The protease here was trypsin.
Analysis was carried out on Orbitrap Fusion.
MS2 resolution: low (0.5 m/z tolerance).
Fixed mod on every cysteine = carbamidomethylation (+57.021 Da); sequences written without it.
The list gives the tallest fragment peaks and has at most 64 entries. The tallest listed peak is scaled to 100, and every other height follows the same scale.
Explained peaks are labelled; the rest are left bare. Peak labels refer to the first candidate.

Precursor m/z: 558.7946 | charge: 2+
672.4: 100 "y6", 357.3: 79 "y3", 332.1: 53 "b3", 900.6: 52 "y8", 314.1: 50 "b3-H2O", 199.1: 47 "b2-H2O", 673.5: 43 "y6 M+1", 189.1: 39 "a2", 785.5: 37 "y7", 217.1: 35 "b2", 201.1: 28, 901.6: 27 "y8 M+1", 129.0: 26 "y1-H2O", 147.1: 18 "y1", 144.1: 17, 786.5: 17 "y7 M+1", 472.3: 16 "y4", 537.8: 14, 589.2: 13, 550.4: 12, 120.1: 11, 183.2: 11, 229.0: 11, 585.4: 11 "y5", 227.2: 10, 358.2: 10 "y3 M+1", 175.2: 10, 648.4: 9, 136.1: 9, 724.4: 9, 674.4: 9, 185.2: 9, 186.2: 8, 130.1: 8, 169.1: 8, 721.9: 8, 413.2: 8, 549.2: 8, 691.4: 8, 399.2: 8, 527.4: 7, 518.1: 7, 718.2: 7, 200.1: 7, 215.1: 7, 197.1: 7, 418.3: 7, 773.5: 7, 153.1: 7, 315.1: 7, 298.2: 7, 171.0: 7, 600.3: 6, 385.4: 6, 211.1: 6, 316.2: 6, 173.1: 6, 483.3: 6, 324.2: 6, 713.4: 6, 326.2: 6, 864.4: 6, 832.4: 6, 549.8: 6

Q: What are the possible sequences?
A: DTDISLDPIK
Estimated confidence: confident, 99%

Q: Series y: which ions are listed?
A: y1, y3, y4, y5, y6, y7 and y8.

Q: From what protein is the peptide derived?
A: Ketol-acid reductoisomerase (NADP(+)) (ilvC, A9A2E4), residues 7 to 16.

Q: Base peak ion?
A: You are looking at y6 at m/z 672.4, which corresponds to the last 6 residues (SLDPIK), charge 1+.

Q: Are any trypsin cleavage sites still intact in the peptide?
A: Missed cleavages: none.